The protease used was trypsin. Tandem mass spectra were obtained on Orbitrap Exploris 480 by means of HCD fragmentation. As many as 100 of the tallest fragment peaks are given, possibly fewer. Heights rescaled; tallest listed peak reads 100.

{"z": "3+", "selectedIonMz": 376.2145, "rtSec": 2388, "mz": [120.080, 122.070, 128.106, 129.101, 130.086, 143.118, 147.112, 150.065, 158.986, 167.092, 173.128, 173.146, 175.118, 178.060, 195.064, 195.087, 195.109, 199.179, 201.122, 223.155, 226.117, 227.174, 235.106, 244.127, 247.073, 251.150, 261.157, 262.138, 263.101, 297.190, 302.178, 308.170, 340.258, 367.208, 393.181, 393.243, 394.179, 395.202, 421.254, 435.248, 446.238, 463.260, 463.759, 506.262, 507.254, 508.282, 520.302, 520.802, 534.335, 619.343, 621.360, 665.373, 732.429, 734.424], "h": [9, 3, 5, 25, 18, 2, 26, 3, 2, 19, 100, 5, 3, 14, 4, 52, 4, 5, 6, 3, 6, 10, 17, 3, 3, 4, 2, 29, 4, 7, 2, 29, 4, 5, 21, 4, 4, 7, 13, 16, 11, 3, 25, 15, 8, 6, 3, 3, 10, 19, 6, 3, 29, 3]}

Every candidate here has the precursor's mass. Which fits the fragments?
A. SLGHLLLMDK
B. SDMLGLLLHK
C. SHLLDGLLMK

A (SLGHLLLMDK). Compare the matched b and y ions: 12 for A, 2 for B and 2 for C.

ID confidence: high, 99%
Fragment ions: 173.128 is a2, 195.087 is int. GH, 262.138 is y2, 732.429 is y6, 308.170 is int. LGH, 147.112 is y1, 129.101 is y1-18, 463.759 is y8(2+), 393.181 is y3, 619.343 is y5, 167.092 is int. GH-28, 130.086 is y1-17, 435.248 is y7(2+), 506.262 is y4, 421.254 is int. LGHL, 227.174 is int. LL, 395.202 is b4, 201.122 is b2, 508.282 is b5, 199.179 is int. LL-28, 367.208 is a4, 340.258 is int. LLL, 251.150 is int. HL, 223.155 is int. HL-28, 520.802 is y9(2+) 13C, 244.127 is y2-18, 520.302 is y9(2+), 247.073 is int. MD, 302.178 is b6-18(2+)